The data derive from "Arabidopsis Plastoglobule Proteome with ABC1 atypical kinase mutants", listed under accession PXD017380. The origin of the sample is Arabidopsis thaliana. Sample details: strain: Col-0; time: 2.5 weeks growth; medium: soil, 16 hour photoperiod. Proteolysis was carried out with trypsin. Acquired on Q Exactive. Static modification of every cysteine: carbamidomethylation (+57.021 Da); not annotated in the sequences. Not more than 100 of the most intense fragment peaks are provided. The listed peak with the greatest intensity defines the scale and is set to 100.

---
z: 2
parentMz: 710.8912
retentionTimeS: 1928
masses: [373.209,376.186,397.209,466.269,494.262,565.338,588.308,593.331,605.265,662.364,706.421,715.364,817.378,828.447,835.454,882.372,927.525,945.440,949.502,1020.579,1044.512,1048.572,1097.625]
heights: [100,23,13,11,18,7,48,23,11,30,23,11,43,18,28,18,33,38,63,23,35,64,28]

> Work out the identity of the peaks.
373.209 is y3+, 715.364 is y6+, 828.447 is y7+, 927.525 is y8+, 1097.625 is y10+, 662.364 is y12++, 494.262 is b5+, 593.331 is b6+, 706.421 is b7+, 835.454 is b8+, 949.502 is b9+, 1048.572 is b10+, 466.269 is a5+, 565.338 is a6+, 1020.579 is a10+, 397.209 is int PEGI

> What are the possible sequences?
PPEGIVIENVPEK (confidence 0.99)

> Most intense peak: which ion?
The ion y3+ accounts for m/z 373.209: the last 3 residues (PEK), charge 1+.

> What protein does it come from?
L-ascorbate peroxidase T, chloroplastic (APXT, Q42593), residues 345 to 357; the same sequence is also encoded elsewhere (other genes: 6).

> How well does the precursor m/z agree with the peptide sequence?
That is an error of +4.9 ppm, since the calculated m/z is 710.8877.